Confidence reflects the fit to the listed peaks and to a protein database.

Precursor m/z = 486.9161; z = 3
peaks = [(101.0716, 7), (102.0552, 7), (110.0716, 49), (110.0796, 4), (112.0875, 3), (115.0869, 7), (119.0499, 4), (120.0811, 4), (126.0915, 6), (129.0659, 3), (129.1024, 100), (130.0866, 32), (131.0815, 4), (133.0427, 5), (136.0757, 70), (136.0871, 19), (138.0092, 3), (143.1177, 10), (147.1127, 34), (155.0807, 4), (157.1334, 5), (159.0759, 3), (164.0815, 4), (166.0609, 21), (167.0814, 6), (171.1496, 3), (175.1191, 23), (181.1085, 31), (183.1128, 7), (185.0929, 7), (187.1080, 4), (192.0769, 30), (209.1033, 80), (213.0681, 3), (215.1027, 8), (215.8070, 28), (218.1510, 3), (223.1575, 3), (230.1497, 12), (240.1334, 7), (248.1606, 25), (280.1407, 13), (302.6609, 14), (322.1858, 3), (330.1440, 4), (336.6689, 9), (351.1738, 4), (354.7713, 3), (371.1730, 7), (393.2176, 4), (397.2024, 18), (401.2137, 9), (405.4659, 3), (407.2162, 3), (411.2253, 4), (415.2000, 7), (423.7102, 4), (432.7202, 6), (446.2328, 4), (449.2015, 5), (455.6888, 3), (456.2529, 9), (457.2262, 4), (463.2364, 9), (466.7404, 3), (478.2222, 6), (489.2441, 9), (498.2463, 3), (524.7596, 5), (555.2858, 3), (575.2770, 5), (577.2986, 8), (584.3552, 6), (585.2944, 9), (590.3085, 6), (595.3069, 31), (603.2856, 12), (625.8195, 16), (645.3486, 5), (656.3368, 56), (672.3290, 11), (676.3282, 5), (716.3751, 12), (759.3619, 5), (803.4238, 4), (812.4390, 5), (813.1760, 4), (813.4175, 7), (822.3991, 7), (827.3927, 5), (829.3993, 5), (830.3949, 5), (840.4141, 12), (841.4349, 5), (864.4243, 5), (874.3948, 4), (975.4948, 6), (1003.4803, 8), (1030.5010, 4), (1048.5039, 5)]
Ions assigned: E immonium at 102.0552, H immonium at 110.0716, R-NH3 immonium at 112.0875, y1-H2O at 129.1024, y1-NH3 at 130.0866, Y immonium at 136.0757, y1 at 147.1127, int(PS-H2O) at 167.0814, a2 at 181.1085, int(PS) at 185.0929, b2 at 209.1033, y2-H2O at 230.1497, y2 at 248.1606, b3 at 280.1407, b4 at 351.1738, y3-H2O at 393.2176, y3 at 411.2253, b8-H2O²⁺ at 423.7102, b8²⁺ at 432.7202, int(PSYT) at 449.2015, y12³⁺ at 463.2364, y8-H2O²⁺ at 489.2441, y4 at 498.2463, b10²⁺ at 524.7596, y5-H2O at 577.2986, y10²⁺ at 590.3085, y5 at 595.3069, y11²⁺ at 625.8195, b8 at 864.4243, b10-H2O at 1030.5010, b10 at 1048.5039
Possible identities:
1. AHAAIREDPSYTK (confidence 0.99)
Modifications: none
Chemical formula: C63H99N19O21
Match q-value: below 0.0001
Protein match: Large ribosomal subunit protein uL18 (EmuJ_000217700, A0A087W1E5)
Protein positions: 242-254
Taxon: Echinococcus multilocularis
Observed mass: 1457.726 Da
Residues the ladder does not order: I5-D8

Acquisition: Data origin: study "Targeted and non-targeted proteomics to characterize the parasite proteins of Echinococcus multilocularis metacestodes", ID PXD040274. The sample was sourced from Echinococcus multilocularis. The study characterises the proteome of in vitro grown Echinococcus multilocularis metacestodes, comparing vesicle tissue, vesicle fluid and conditioned culture medium, plus vesicle fluid from infected mice, and uses targeted proteomics to follow uptake of HA-tagged antigen B subunits. Vesicle tissue lysed in 8 M urea, reduced, alkylated, short SDS-PAGE, lane cut into five slices, in-gel trypsin digestion; nanoLC C18 40-min gradient on Q Exactive, data-dependent top-10 label-free acquisition. Protease for the digest: trypsin. The fragmentation method was HCD.